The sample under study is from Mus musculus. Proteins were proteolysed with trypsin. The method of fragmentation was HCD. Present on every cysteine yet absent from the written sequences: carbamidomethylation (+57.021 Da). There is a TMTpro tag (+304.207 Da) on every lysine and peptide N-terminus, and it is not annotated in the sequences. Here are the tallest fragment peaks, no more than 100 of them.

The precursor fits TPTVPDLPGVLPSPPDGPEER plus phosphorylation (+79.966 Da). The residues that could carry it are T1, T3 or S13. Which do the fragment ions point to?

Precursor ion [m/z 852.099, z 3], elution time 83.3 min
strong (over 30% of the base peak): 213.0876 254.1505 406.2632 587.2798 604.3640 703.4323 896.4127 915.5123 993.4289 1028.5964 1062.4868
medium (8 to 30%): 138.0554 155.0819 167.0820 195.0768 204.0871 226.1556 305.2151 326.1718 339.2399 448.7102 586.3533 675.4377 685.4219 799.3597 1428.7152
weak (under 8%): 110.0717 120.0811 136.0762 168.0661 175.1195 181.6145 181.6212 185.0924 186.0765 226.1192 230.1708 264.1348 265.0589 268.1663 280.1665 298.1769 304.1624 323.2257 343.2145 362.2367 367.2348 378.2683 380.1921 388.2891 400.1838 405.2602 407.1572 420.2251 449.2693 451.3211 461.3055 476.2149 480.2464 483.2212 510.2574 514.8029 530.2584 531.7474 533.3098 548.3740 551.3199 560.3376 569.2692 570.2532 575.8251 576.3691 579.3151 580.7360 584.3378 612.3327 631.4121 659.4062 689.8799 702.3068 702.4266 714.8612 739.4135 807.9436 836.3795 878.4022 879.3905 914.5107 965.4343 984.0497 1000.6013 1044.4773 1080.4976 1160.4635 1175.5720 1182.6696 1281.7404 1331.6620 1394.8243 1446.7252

For b(4) at 703.4323, b(6) at 915.5123 and b(7) at 1028.5964, S13 gives a match and placement on T3 gives none. S13 accounts for b(1) at 406.2632, b(4) at 703.4323 and b(6) at 915.5123, which T1 cannot do. The peptide is TPTVPDLPGVLPS(ph)PPDGPEER; the site is S13.

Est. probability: 99%
Fragment ions: 155.0819: int. PG; 175.1195: y(1); 185.0924: int. PD-CO; 213.0876: int. PD; 254.1505: int. PGV; 265.0589: int. PS(ph); 268.1663: int. LPG; 280.1665: int. PTV-H2O; 298.1769: int. PTV; 304.1624: y(2); 305.2151: cleaved tag; 326.1718: int. PDL; 367.2348: int. LPGV; 378.2683: a(1); 400.1838: y(7)++; 406.2632: b(1); 448.7102: y(8)++; 480.2464: int. PDLPG; 483.2212: y(9)-H3PO4++; 510.2574: int. PTVPD; 530.2584: y(4); 531.7474: y(10)-H3PO4++; 569.2692: y(5)-H2O; 570.2532: y(5)-NH3; 576.3691: a(3); 579.3151: int. PDLPGV; 580.7360: y(10)++; 586.3533: b(3)-H2O; 587.2798: y(5); 604.3640: b(3); 675.4377: a(4); 685.4219: b(4)-H2O; 702.3068: y(6); 703.4323: b(4); 714.8612: y(14)-H3PO4++; 799.3597: y(7); 878.4022: y(8)-H2O; 879.3905: y(8)-NH3; 896.4127: y(8); 915.5123: b(6); 965.4343: y(9)-H3PO4; 1000.6013: a(7); 1028.5964: b(7); 1062.4868: y(10)-H3PO4; 1160.4635: y(10); 1175.5720: y(11)-H3PO4; 1182.6696: b(9); 1281.7404: b(10); 1331.6620: y(13)-H3PO4; 1394.8243: b(11); 1428.7152: y(14)-H3PO4